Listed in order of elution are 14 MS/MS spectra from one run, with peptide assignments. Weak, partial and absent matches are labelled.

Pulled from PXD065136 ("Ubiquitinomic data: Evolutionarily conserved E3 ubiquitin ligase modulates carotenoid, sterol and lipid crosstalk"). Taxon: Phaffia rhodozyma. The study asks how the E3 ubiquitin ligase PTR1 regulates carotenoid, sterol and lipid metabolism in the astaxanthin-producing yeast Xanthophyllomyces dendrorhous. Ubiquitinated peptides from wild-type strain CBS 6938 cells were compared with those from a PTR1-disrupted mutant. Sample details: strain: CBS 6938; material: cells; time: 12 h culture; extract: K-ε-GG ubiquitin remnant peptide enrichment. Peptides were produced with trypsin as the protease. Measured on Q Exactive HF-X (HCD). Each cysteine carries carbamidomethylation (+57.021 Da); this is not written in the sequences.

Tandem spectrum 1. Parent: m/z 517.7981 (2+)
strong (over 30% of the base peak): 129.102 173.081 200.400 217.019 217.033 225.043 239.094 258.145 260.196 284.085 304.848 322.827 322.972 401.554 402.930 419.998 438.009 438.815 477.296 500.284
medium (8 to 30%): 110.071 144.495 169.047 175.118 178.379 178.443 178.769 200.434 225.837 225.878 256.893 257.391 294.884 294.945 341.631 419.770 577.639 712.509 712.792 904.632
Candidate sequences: none found

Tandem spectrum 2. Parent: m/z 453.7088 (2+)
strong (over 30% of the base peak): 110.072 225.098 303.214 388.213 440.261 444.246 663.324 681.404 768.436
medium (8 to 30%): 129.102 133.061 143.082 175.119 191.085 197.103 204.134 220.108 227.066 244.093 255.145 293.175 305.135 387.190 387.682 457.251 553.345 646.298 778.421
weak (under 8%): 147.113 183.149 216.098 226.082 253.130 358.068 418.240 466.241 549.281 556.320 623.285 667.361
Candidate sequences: no reliable match
Some peaks fit a peptide that may have been co-isolated: HSQLPAPR/2 at m/z 453.25, with y1 175.119 | b2 225.098 | y4 440.261 | b4 466.241 | y5 553.345 | y6 681.404 | y7 768.436

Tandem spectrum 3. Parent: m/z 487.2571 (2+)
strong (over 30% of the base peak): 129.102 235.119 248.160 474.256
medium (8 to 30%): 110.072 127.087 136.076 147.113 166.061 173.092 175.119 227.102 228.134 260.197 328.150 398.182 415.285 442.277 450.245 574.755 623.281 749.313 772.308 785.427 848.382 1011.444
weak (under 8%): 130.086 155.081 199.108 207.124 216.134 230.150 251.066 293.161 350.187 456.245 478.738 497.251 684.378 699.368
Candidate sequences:
#1 STTNQPLGR (probable)
Fragment annotation: y1 175.119 | y4 442.277 | parent-17^2 478.738 | y6 684.378 | y7 785.427
Likely co-fragmented peptide: SKPHYVCDPETK/3 at m/z 487.57, with y1 147.113 | b2 216.134 | y2 248.160 | b4 450.245 | y4 474.256 | y6 749.313 | y7 848.382 | y8 1011.444

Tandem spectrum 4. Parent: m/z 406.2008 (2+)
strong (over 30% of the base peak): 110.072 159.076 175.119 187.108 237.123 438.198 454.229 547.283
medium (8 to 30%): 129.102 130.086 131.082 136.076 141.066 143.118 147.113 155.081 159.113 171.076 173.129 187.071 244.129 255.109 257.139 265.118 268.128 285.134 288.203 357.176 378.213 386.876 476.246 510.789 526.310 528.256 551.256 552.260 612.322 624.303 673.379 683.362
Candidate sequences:
#1 TYASVDR (unlikely)
Fragment annotation: Y immonium 136.076 | y1 175.119 | a2 237.123 | b2 265.118 | y4 476.246 | y5 547.283

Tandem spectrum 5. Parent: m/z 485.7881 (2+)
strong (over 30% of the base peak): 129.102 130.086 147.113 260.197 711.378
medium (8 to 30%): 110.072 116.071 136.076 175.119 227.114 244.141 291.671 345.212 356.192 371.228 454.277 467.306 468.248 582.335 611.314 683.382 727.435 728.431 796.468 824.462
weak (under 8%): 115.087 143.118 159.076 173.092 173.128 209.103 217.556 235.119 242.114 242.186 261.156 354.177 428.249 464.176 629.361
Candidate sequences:
#1 SRPLQEIK (likely)
Fragment annotation: y1-18 129.102 | y1-17 130.086 | y1 147.113 | b2-17 227.114 | y2-18 242.186 | b2 244.141 | y2 260.197 | b5^2 291.671 | b6^2 356.192 | y3-18 371.228 | b4 454.277 | internal PLQE 468.248 | b5 582.335 | a6 683.382 | b6 711.378 | y6 727.435 | a7 796.468 | b7 824.462

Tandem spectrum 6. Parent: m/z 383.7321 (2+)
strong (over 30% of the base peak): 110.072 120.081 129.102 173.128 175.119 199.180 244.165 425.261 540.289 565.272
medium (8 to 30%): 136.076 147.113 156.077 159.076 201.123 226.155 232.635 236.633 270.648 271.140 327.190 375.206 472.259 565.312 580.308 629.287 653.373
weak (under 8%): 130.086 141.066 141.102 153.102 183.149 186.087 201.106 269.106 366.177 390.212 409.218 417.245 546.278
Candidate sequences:
#1 LHAGGIAK (unlikely)
Fragment annotation: H immonium 110.072 | y1-18 129.102 | y1-17 130.086 | y1 147.113 | y2-17 201.123 | y7^2 327.190 | y7 653.373

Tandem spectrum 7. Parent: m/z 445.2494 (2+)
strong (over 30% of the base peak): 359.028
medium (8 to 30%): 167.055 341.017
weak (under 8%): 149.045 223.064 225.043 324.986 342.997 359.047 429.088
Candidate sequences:
#1 TVQIAAMR (possible)
Fragment annotation: nothing assigned

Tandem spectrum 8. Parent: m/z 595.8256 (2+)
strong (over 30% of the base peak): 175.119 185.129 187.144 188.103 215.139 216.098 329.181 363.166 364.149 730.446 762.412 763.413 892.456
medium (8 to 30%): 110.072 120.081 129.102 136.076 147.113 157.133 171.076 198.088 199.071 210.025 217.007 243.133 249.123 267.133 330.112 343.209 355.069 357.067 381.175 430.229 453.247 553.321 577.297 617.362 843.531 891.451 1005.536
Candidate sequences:
#1 ESMILK(+114.04)EVK (probable)
Fragment annotation: y1-18 129.102 | y1 147.113 | b2-18 199.071 | b3-18 330.112 | y4 617.362 | y5 730.446 | y6 843.531

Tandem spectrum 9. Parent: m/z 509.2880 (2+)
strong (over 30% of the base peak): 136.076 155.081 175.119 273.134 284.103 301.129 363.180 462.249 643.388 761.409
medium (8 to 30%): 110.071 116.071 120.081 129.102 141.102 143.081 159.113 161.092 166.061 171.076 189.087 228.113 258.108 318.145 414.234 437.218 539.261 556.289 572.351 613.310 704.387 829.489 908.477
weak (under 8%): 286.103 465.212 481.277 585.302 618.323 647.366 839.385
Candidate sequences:
#1 STSVANGLLR (probable)
Fragment annotation: a2 161.092 | b2-18 171.076 | y1 175.119 | b2 189.087 | b3-18 258.108 | y5 572.351 | y6 643.388 | y8 829.489

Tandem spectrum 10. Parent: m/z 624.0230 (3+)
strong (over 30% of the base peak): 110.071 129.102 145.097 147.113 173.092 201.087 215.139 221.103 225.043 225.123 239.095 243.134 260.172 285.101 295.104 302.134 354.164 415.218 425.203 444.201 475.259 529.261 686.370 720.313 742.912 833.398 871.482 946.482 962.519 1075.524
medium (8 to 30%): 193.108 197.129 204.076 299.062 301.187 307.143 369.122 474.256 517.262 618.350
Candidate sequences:
#1 KGSLLASGRPISEGVSVGR (possible)
Fragment annotation: parent-17^3 618.350 | y14^2 686.370 | y15^2 742.912 | y18^2 871.482
Likely co-fragmented peptide: TAELLFEHCK/2 at m/z 624.31, with y1 147.113 | b2 173.092 | b3 302.134 | y2 307.143 | b4 415.218 | y3 444.201 | y5 720.313 | y6 833.398 | y7 946.482 | y8 1075.524

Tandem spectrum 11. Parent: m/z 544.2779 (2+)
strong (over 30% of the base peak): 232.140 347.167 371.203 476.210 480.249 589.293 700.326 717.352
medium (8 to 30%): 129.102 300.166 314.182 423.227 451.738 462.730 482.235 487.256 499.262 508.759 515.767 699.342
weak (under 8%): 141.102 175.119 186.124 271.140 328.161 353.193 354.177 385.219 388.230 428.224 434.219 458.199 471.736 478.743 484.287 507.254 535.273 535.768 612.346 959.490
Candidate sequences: no confident match

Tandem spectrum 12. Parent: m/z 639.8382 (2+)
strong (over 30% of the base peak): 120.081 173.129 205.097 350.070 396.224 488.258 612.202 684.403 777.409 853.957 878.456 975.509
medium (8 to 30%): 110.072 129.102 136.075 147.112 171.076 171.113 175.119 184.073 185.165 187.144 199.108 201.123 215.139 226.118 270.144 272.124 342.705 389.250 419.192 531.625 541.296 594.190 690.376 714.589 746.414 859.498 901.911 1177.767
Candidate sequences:
#1 FGVPTSTSDVLR (confident)
Fragment annotation: F immonium 120.081 | y1 175.119 | b2 205.097 | y9^2 488.258 | y6 690.376 | y7 777.409 | y8 878.456 | y9 975.509

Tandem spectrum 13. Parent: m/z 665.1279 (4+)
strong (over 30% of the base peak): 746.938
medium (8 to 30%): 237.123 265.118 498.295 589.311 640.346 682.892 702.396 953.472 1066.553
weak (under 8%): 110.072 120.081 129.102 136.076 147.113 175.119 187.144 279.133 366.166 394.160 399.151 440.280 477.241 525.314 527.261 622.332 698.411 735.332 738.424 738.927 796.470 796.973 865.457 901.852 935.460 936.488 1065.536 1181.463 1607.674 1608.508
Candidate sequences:
#1 EFLHLPSEIVPNTLK(+114.04)RPTRPAK (probable)
Fragment annotation: H immonium 110.072 | F immonium 120.081 | y1-18 129.102 | y1 147.113 | b8^2 477.241 | y12^3 498.295 | b4 527.261 | b5-18 622.332 | b5 640.346 | y11^2 698.411 | y12-17^2 738.424 | y12-17^2 isotope 738.927 | y12^2 746.938 | y13^2 796.470 | y13^2 isotope 796.973 | b8-18 935.460 | b8 953.472 | b9 1066.553
Likely co-fragmented peptide: TYEAYLGPLM(+15.99)R/2 at m/z 665.33, with y1 175.119 | b2 265.118 | b3 394.160 | y5 589.311 | y6 702.396 | y7 865.457 | y9 1065.536

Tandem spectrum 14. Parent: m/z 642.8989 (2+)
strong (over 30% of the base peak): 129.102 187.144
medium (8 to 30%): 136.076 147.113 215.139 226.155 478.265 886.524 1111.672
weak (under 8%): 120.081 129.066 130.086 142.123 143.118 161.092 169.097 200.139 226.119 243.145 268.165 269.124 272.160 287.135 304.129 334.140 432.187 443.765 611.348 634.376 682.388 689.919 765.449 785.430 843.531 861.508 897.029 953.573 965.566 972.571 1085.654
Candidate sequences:
#1 AKLESLVGGLVAK (probable)
Fragment annotation: y1-18 129.102 | y1-17 130.086 | y1 147.113 | b2 200.139 | y9 843.531 | y10 972.571 | y11 1085.654